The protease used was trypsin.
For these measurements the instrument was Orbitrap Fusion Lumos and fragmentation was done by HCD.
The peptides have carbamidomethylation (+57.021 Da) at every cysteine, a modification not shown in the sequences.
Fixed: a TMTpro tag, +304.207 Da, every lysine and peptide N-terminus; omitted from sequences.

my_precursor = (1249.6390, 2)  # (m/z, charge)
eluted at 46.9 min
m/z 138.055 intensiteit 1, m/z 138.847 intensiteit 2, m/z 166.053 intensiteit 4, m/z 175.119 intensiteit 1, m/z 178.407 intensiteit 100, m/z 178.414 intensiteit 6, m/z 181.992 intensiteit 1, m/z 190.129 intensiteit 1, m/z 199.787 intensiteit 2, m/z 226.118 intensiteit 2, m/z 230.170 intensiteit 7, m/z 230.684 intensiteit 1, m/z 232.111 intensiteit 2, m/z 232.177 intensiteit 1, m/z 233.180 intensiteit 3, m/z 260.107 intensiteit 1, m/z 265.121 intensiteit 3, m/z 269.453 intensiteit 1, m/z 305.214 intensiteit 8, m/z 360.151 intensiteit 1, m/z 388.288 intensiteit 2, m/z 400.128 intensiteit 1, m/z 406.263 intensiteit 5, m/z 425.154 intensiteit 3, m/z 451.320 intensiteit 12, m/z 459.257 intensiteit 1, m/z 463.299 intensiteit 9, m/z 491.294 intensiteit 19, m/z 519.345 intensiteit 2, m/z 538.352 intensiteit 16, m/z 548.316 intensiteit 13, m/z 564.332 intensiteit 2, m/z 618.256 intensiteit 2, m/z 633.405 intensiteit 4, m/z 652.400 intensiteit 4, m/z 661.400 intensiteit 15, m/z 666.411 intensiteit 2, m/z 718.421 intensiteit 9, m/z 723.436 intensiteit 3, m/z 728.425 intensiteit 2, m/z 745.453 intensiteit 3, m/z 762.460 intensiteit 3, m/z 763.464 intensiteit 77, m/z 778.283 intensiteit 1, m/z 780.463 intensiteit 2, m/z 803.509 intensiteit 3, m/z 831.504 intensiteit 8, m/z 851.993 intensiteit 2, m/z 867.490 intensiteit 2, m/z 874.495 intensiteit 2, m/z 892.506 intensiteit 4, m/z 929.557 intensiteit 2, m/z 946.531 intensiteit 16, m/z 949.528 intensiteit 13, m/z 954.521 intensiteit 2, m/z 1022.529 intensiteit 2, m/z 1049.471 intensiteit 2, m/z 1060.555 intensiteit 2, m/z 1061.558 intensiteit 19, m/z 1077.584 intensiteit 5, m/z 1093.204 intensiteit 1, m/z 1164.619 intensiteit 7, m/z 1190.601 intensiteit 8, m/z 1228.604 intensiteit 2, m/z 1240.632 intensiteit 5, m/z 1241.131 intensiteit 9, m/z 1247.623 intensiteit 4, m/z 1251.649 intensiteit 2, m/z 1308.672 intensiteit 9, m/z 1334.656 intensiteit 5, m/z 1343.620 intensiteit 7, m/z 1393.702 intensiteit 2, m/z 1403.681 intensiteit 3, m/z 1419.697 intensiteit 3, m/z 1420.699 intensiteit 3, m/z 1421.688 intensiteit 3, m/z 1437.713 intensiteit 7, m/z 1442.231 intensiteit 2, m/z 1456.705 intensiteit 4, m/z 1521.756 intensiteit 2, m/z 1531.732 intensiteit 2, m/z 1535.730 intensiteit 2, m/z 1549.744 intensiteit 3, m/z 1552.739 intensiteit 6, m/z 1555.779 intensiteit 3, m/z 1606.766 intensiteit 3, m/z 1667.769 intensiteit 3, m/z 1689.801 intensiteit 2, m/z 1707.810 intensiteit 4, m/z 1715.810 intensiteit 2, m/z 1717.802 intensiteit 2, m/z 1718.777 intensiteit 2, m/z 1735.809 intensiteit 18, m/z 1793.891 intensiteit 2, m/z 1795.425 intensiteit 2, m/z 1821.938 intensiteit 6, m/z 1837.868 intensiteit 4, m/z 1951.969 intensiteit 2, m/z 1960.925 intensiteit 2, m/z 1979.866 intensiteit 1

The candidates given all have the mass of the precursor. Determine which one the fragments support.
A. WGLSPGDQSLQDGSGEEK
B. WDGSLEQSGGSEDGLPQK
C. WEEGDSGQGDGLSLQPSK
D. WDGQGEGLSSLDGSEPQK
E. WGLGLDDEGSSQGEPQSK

WGLGLDDEGSSQGEPQSK, candidate E. For the b and y ions, the match counts are 5 for A, 2 for B, 6 for C, 6 for D and 29 for E.

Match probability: 0.99
Fragment annotation: y1 = 451.320; y2 = 538.352; y3 = 666.411; y4 = 763.464; y5 = 892.506; y6 = 949.528; y7 = 1077.584; y8 = 1164.619; y9 = 1251.649; y10 = 1308.672; y11 = 1437.713; y12 = 1552.739; y13 = 1667.769; y15 = 1837.868; b1 = 491.294; b2 = 548.316; b3 = 661.400; b4 = 718.421; b5 = 831.504; b6 = 946.531; b7 = 1061.558; b8 = 1190.601; b9 = 1247.623; b10 = 1334.656; b11 = 1421.688; b12 = 1549.744; b13 = 1606.766; b14 = 1735.809; b16 = 1960.925; y4-H2O = 745.453; y5-H2O = 874.495; y7-NH3 = 1060.555; y11-H2O = 1419.697; y11-NH3 = 1420.699; b11-H2O = 1403.681; b12-H2O = 1531.732; b14-H2O = 1717.802; b14-NH3 = 1718.777; a1 = 463.299; a3 = 633.405; a5 = 803.509; a12 = 1521.756; a14 = 1707.810; prec-H2O^2+ = 1240.632; prec-NH3^2+ = 1241.131; int(PQ) = 226.118; int(GSSQ) = 360.151; intact tag = 305.214